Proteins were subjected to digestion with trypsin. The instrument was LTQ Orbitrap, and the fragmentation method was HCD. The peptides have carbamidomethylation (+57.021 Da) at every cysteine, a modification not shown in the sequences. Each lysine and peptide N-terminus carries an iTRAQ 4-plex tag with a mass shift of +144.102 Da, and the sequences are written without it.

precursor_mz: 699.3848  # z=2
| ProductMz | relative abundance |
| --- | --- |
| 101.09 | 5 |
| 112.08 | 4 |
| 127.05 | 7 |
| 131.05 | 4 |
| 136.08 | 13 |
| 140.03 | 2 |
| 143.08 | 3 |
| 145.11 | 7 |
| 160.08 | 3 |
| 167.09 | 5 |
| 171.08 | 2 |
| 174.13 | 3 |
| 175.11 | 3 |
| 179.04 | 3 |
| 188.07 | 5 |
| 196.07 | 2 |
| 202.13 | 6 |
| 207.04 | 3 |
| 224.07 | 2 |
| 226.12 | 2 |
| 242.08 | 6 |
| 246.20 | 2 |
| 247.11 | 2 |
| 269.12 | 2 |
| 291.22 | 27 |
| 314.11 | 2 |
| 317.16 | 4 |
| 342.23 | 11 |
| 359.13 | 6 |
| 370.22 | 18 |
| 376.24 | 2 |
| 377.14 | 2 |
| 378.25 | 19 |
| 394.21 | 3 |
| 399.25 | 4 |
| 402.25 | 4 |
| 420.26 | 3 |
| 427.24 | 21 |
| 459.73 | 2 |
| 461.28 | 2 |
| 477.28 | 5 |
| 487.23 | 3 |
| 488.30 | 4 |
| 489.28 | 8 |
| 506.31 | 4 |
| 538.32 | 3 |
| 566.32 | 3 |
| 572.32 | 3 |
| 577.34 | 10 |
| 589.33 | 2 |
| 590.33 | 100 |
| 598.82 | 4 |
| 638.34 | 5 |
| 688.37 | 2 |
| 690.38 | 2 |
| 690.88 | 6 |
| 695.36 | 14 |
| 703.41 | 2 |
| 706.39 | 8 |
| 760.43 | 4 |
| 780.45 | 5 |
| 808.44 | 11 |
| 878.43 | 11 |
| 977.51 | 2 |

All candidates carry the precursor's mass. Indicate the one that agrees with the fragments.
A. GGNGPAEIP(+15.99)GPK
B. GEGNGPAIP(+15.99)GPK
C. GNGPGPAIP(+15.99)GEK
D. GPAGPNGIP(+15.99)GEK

Choose D, GPAGPNGIP(+15.99)GEK. Matched b and y ions by option: 3 for A, 4 for B, 9 for C and 13 for D.

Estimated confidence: 0.90
Peak assignments: 143.08 internal-P(+15.99)G-CO, 145.11 tag ion, 171.08 internal-P(+15.99)G, 174.13 a1+, 202.13 b1+, 226.12 internal-PAG, 269.12 internal-GPN, 291.22 y1+, 342.23 a3+, 370.22 b3+, 399.25 a4+, 402.25 y2-H2O+, 420.26 y2+, 427.24 b4+, 477.28 y3+, 572.32 y4-H2O+, 590.33 y4+, 598.82 y11++, 638.34 b6+, 690.38 prec-H2O++, 690.88 prec-NH3++, 695.36 b7+, 703.41 y5+, 760.43 y6+, 780.45 a8+, 808.44 b8+